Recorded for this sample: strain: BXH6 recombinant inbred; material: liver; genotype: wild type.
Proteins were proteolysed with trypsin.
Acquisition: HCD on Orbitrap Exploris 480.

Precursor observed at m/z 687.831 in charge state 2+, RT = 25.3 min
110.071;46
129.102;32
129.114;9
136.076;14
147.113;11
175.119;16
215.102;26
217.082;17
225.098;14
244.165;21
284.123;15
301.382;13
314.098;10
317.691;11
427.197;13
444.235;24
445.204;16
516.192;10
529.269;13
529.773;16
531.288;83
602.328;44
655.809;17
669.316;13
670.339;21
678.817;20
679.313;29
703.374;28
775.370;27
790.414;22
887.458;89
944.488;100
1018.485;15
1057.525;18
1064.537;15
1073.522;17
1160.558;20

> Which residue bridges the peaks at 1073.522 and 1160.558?
The residue matching the gap of 87.036 is serine (S), residue mass 87.032.

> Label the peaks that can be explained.
m/z 175.12: y1+
m/z 531.29: y5+
m/z 602.33: y6+
m/z 703.37: y7+
m/z 790.41: y8+
m/z 887.46: y9+
m/z 444.24: y9++
m/z 944.49: y10+
m/z 1073.52: y11+
m/z 1160.56: y12+
m/z 215.10: b2+
m/z 284.12: b3-H2O+
m/z 678.82: prec-H2O++
m/z 679.31: prec-NH3++
m/z 217.08: internal-SE
m/z 129.11: imm(R)

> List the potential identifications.
VDSEGPSTAPSATR
Confidence: 99%
Next best: -

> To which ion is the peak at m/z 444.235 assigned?
m/z 444.235: y9++, the last 9 residues (PSTAPSATR), charge 2+.

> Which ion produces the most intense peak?
The annotation at m/z 944.488 is y10+, which stands for the last 10 residues (GPSTAPSATR), charge 1+.